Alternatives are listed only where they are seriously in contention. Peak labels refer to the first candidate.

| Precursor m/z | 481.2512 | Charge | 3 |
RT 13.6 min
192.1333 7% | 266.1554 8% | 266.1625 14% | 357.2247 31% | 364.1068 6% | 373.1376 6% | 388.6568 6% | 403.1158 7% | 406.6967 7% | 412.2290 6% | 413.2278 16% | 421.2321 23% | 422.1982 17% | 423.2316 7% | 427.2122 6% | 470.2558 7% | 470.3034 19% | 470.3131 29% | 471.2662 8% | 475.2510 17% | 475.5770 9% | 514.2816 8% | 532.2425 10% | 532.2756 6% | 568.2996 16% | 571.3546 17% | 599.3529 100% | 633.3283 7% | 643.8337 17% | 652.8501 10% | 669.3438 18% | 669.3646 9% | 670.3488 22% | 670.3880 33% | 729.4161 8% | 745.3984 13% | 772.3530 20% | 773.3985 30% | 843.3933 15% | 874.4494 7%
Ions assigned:
421.2321 → y3 +HKH
568.2996 → y4 +F
669.3438 → y5 +T
772.3530 → y6 +C
843.3933 → y7 +A
422.1982 → y7^2+
357.2247 → b3 +SRL
470.3131 → b4 +L
599.3529 → b5 +E
670.3880 → b6 +A
773.3985 → b7 +C
874.4494 → b8 +T
643.8337 → b11^2+ +FHK
266.1625 → y2-H2O
571.3546 → a5
745.3984 → a7
475.2510 → precursor-H2O^3+
475.5770 → precursor-NH3^3+
413.2278 → FHK internal
514.2816 → TFHK internal
Match: SRLLEACTFHKH (99%)
Monoisotopic mass: 1440.7296 Da; Intensity explained: 72%; Bonds covered: 8 of 11; Species: Mus musculus

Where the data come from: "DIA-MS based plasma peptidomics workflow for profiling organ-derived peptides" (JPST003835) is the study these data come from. The sample originates from Mus musculus. The study builds a DIA-MS peptidomics workflow for mouse plasma, using organ-derived peptides to make empirical spectral libraries. Peptide extracts from plasma and eleven organs were acquired by DDA and DIA, used to build libraries, and then applied to plasma DIA data. Sample details: material: plasma; extract: endogenous peptide extract. No digest: the peptides were measured without adding a protease. The instrument was timsTOF HT.